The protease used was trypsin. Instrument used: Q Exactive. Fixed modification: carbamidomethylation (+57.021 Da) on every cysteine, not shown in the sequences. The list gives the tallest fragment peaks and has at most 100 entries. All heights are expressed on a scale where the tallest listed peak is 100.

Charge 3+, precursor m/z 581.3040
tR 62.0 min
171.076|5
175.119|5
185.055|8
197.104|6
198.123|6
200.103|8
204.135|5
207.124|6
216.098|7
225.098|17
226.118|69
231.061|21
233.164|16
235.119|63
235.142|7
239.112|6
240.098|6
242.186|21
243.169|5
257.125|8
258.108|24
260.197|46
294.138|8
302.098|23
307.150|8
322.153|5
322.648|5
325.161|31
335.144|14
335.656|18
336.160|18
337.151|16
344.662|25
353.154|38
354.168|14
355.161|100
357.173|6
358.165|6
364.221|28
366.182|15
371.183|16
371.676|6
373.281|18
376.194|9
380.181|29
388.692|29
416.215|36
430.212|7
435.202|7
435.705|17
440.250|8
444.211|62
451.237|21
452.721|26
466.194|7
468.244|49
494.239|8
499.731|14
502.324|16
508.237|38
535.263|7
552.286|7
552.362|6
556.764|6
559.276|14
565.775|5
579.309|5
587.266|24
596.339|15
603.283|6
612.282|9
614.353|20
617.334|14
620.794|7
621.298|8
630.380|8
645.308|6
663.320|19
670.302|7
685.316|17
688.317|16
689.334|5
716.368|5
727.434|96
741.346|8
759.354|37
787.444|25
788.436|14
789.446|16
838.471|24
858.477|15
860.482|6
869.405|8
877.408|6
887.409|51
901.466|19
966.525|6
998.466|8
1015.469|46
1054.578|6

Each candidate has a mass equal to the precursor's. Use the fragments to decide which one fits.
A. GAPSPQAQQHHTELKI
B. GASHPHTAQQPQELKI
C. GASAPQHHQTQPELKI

B. Counting the matched b and y ions gives 6 for A, 21 for B and 11 for C.

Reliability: very strong, 99%
Peak labels: 197.104 is int(SH-28), 198.123 is int(QP-28), 200.103 is int(AQ), 207.124 is int(HP-28), 216.098 is b3, 225.098 is int(SH), 226.118 is int(QP), 235.119 is int(HP), 239.112 is int(HT), 240.098 is int(QE-18), 242.186 is y2-18, 243.169 is y2-17, 257.125 is int(QQ), 258.108 is int(QE), 260.197 is y2, 294.138 is b6^2, 322.153 is int(SHP), 325.161 is a4, 335.144 is b4-18, 335.656 is b7-18^2, 337.151 is int(PQE-18), 344.662 is b7^2, 353.154 is b4, 355.161 is int(PQE), 364.221 is y6^2, 373.281 is y3, 380.181 is b8^2, 435.202 is b9-18^2, 444.211 is b9^2, 468.244 is int(PQEL), 502.324 is y4, 508.237 is b10^2, 535.263 is int(PHTAQ), 556.764 is b11^2, 559.276 is a6, 587.266 is b6, 596.339 is int(PQELK), 612.282 is b12-17^2, 620.794 is b12^2, 621.298 is b12^2 iso1, 630.380 is y5, 663.320 is int(PHTAQQ), 670.302 is b7-18, 685.316 is b13^2, 688.317 is b7, 727.434 is y6, 741.346 is b8-18, 759.354 is b8, 838.471 is y7-17, 869.405 is b9-18, 887.409 is b9, 966.525 is y8-17, 1015.469 is b10